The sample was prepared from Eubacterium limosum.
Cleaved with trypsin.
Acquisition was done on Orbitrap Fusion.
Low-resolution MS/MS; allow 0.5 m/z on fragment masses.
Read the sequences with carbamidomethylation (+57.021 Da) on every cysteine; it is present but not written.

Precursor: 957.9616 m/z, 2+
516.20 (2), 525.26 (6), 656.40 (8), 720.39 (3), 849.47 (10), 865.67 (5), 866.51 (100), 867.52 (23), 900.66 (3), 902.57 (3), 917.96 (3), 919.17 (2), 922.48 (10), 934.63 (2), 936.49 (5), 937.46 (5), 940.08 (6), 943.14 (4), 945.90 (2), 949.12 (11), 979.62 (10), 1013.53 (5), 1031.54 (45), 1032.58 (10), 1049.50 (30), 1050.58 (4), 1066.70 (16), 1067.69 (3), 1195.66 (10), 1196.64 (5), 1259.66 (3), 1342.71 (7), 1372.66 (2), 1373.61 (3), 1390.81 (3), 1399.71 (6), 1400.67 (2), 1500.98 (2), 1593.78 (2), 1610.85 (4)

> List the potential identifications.
ALDDTGFESIPIMGYSAK
Match probability: 0.99

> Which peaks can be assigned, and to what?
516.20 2 b5
525.26 6 y5
656.40 8 y6
720.39 3 b7
849.47 10 b8
865.67 5 ?
866.51 100 y8
867.52 23 y8 iso1
900.66 3 ?
902.57 3 ?
917.96 3 ?
919.17 2 ?
922.48 10 y17++
934.63 2 ?
936.49 5 b9
937.46 5 ?
940.08 6 ?
943.14 4 ?
945.90 2 ?
949.12 11 prec-H2O++
979.62 10 y9
1013.53 5 ?
1031.54 45 b10-H2O
1032.58 10 b10-H2O iso1
1049.50 30 b10
1050.58 4 b10 iso1
1066.70 16 y10
1067.69 3 y10 iso1
1195.66 10 y11
1196.64 5 y11 iso1
1259.66 3 b12
1342.71 7 y12
1372.66 2 b13-H2O
1373.61 3 ?
1390.81 3 b13
1399.71 6 y13
1400.67 2 y13 iso1
1500.98 2 ?
1593.78 2 b15-NH3
1610.85 4 b15

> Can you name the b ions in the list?
b5, b7, b8, b9, b10, b12, b13 and b15.

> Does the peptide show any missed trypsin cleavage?
No site was missed.

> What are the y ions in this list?
y5, y6, y8, y9, y10, y11, y12, y13 and y17.

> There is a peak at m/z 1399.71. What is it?
At m/z 1399.71 the ion is y13, which denotes the last 13 residues (GFESIPIMGYSAK), charge 1+.